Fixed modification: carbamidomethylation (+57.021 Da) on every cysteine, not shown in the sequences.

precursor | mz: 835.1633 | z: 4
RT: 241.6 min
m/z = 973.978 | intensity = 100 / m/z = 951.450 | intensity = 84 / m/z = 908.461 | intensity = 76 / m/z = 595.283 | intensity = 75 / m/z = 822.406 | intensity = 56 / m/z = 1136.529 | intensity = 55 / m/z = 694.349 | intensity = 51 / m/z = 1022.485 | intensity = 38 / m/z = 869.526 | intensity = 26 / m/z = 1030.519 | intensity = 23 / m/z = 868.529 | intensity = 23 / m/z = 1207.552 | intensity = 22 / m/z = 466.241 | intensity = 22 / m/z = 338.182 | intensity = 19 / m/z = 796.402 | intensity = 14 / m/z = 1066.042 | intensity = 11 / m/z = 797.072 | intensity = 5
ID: GLKQVTDTGAIDKMLDEMLAANAEQVEQYR
Reliability: probable
Modified residues: none
Chemical formula: C141H233N39O50S2
Calculated mass: 3336.6330 Da
Backbone bonds with an ion: 12 of 29
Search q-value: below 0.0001
Source protein: Aspartyl/glutamyl-tRNA(Asn/Gln) amidotransferase subunit B (gatB, Q88PC0)
Taxon: Pseudomonas putida
Precursor neutral mass: 3336.624 Da
Residues whose order the peaks leave open: G1-E17, Y29-R30
Fragment annotation:
338.182,y2+
466.241,y3+
595.283,y4+
694.349,y5+
796.402,b23+++
822.406,y6+
908.461,b17++
951.450,y7+
973.978,b18++
1022.485,y8+
1030.519,b19++
1066.042,b20++
1136.529,y9+

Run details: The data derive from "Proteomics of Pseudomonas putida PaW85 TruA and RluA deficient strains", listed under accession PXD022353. The sample was prepared from Pseudomonas putida KT2440. Proteins were cut into peptides with trypsin. The instrument in this experiment was LTQ Orbitrap XL.